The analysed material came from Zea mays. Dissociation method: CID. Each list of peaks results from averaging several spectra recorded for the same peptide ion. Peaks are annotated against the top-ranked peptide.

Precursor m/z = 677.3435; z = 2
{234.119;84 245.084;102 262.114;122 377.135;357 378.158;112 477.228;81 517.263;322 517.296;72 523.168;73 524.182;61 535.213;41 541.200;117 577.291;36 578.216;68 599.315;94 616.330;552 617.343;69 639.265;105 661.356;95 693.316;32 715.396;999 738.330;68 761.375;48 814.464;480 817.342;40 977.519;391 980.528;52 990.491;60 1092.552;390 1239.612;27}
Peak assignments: 234.119 (a2), 245.084 (b2-NH3), 262.114 (b2), 377.135 (b3), 378.158 (internal-DYV), 477.228 (internal-DYVV), 517.263 (y5), 523.168 (b4-NH3), 616.330 (y6), 617.343 (y6 13C), 639.265 (b5), 715.396 (y7), 738.330 (b6), 814.464 (y8), 977.519 (y9), 1092.552 (y10), 1239.612 (y11)
Possible identities:
  NFDYVVVNAQGK - 0.99
Monoisotopic mass: 1352.6725 Da